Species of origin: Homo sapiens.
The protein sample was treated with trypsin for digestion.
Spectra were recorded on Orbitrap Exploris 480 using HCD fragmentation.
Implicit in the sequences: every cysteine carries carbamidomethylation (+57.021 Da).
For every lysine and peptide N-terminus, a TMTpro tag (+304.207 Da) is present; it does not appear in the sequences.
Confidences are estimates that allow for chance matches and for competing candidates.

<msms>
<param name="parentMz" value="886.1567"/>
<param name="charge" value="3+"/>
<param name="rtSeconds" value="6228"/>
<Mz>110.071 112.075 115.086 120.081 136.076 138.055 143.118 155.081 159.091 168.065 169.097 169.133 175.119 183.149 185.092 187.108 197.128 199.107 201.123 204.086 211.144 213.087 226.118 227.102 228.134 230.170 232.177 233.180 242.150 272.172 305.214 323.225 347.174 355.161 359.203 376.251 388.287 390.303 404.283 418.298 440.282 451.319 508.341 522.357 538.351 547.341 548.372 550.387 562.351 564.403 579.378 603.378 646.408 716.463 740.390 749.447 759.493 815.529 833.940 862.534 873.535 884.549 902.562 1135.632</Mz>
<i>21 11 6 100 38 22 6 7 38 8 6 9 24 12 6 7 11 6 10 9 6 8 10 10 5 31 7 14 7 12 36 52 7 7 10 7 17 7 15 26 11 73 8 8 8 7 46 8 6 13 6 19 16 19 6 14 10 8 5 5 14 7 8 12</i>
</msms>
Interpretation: LEVLNFDFQANAQLSNPK - 99%
Mass error: -1.3 ppm
Intensity explained: 38%
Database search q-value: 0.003
Source protein: Apolipoprotein B-100 (APOB, P04114)
Residues: 2801-2818
Stretches of unproven order: F6-D7, F8-Q13, S15-N16
Peaks accounted for: 451.319 is y1 +K | 548.372 is y2 +P | 749.447 is y4 +SN | 862.534 is y5 +L | 418.298 is b1 +L | 547.341 is b2 +E | 646.408 is b3 +V | 759.493 is b4 +L | 873.535 is b5 +N | 1135.632 is b7 +FD | 390.303 is a1 | 347.174 is internal FQA | 120.081 is immonium F | 305.214 is whole tag